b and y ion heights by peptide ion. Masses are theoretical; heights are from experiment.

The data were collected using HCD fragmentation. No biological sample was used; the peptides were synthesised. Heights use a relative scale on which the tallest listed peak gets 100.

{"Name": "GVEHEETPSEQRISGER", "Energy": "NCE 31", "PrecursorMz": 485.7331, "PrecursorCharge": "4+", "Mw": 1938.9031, "masses": [157.097, 175.119, 359.204, 386.867, 391.669, 423.233, 487.754, 531.270, 552.241, 579.797, 589.271, 595.278, 630.321, 681.284, 759.363, 782.332], "heights": [7.84, 7.06, 2.46, 43.51, 2.59, 13.83, 11.29, 49.32, 7.47, 100.00, 20.06, 12.84, 5.45, 10.21, 13.75, 7.19], "ion": ["b2", "y1", "y6++", "y10+++", "b7++", "y7++", "y8++", "y9++", "b5", "y10++", "b16+++", "y15+++", "y11++", "b6", "y13++", "b7"]}

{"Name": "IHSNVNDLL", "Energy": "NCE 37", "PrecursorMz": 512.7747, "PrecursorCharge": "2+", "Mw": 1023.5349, "masses": [132.102, 245.186, 251.150, 338.182, 390.685, 452.225, 551.294, 665.337, 780.363], "heights": [47.02, 18.20, 100.00, 24.28, 11.96, 42.38, 49.61, 15.87, 79.00], "ion": ["y1", "y2", "b2", "b3", "b7++", "b4", "b5", "b6", "b7"]}

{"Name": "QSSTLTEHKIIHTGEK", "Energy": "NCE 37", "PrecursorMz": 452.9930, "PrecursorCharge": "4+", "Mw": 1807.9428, "masses": [147.113, 216.098, 276.155, 286.145, 333.177, 354.873, 431.570, 434.225, 463.277, 469.265, 531.806, 571.283, 646.852, 684.367, 703.394, 753.917, 797.452, 925.547, 1062.605], "heights": [69.78, 5.25, 20.76, 14.26, 44.53, 7.03, 5.64, 100.00, 22.56, 4.38, 73.58, 73.63, 54.35, 50.98, 22.94, 13.40, 61.72, 43.16, 5.86], "ion": ["y1", "b2", "y2", "y5++", "y3", "y9+++", "y11+++", "y4", "y8++", "y12+++", "y9++", "y5", "y11++", "y6", "y12++", "y13++", "y7", "y8", "y9"]}

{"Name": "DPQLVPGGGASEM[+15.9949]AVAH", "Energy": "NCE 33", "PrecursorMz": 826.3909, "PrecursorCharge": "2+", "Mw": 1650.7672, "masses": [156.077, 213.087, 227.114, 326.182, 341.146, 397.219, 454.230, 544.255, 550.245, 553.298, 599.780, 673.297, 760.329, 831.367, 888.388, 945.409, 979.484, 1002.431, 1099.484, 1198.552, 1311.636], "heights": [13.16, 5.81, 8.86, 3.10, 87.26, 2.82, 100.00, 5.09, 6.16, 31.88, 0.71, 1.32, 2.68, 0.95, 1.45, 5.48, 0.59, 3.70, 48.36, 3.62, 0.99], "ion": ["y1", "b2", "y2", "y3", "b3", "y4", "b4", "y5", "y12++", "b5", "y13++", "y6", "y7", "y8", "y9", "y10", "b11", "y11", "y12", "y13", "y14"]}

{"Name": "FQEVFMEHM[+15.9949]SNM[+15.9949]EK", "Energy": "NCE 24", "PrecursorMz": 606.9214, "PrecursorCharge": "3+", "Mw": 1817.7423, "masses": [147.113, 276.134, 405.177, 423.191, 454.684, 504.245, 519.205, 524.732, 537.234, 584.725, 624.266, 651.314, 658.259, 698.787, 707.794, 771.301, 772.304, 772.315, 836.344, 908.360, 1037.403, 1168.443, 1315.512], "heights": [1.63, 35.52, 9.05, 0.36, 2.23, 2.02, 1.22, 0.30, 0.53, 6.68, 3.07, 0.47, 25.49, 0.59, 24.44, 1.62, 100.00, 100.00, 9.67, 1.19, 0.72, 0.53, 0.64], "ion": ["y1", "b2", "b3", "y3", "y7++", "b4", "y8++", "b8++", "y4", "y9++", "y5", "b5", "y10++", "b11++", "y11++", "y6", "b12++", "y12++", "y13++", "y7", "y8", "y9", "y10"]}

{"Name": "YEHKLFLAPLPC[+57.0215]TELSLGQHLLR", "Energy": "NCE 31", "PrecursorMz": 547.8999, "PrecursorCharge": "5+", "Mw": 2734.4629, "masses": [175.119, 269.677, 288.203, 293.113, 333.706, 346.214, 362.217, 401.287, 409.713, 418.759, 430.172, 437.248, 462.275, 466.255, 501.774, 508.605, 518.817, 538.346, 550.300, 583.338, 606.842, 633.862, 655.369, 666.405, 671.351, 713.877, 723.426, 735.384, 762.404, 785.908, 818.420, 836.510, 850.429, 854.458, 923.542, 931.504, 1002.541, 1036.626, 1099.594, 1165.669, 1212.678, 1266.716], "heights": [11.36, 7.15, 12.06, 6.95, 1.94, 1.06, 20.15, 13.88, 1.82, 23.27, 4.58, 1.69, 52.49, 8.79, 62.21, 38.89, 54.59, 25.12, 71.68, 17.65, 100.00, 34.99, 6.45, 9.10, 4.80, 16.21, 47.73, 6.03, 16.25, 1.81, 4.90, 16.74, 2.23, 2.74, 29.13, 5.90, 14.58, 7.87, 1.69, 2.85, 6.69, 1.67], "ion": ["y1", "y4++", "y2", "b2", "y5++", "y9+++", "y6++", "y3", "b6++", "y7++", "b3", "b11+++", "y8++", "b7++", "b8++", "y13+++", "y9++", "y4", "b9++", "y10++", "b10++", "y11++", "b11++", "y5", "b5", "y12++", "y6", "b12++", "y13++", "b13++", "b6", "y7", "b14++", "b22+++", "y8", "b7", "b8", "y9", "b9", "y10", "b10", "y11"]}

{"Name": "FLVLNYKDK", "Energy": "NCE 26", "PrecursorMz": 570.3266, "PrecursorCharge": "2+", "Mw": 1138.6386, "masses": [147.113, 261.160, 262.140, 360.228, 390.235, 390.716, 440.250, 473.312, 496.792, 553.298, 587.355, 667.341, 750.419, 780.425, 879.493, 992.578, 993.540], "heights": [3.97, 68.80, 3.98, 20.34, 2.85, 1.82, 24.54, 1.84, 14.21, 6.90, 0.81, 26.34, 1.44, 62.01, 100.00, 7.12, 6.48], "ion": ["y1", "b2", "y2", "b3", "y3", "y6++", "y7++", "b4", "y8++", "y4", "b5", "y5", "b6", "y6", "y7", "y8", "b8"]}

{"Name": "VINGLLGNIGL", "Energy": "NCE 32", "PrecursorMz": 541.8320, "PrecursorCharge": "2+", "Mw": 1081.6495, "masses": [132.102, 189.123, 213.160, 302.207, 327.203, 384.224, 497.308, 586.356, 610.392, 781.457, 894.541], "heights": [61.18, 100.00, 24.41, 19.04, 5.48, 37.33, 34.03, 8.27, 15.82, 34.64, 10.60], "ion": ["y1", "y2", "b2", "y3", "b3", "b4", "b5", "y6", "b6", "b8", "b9"]}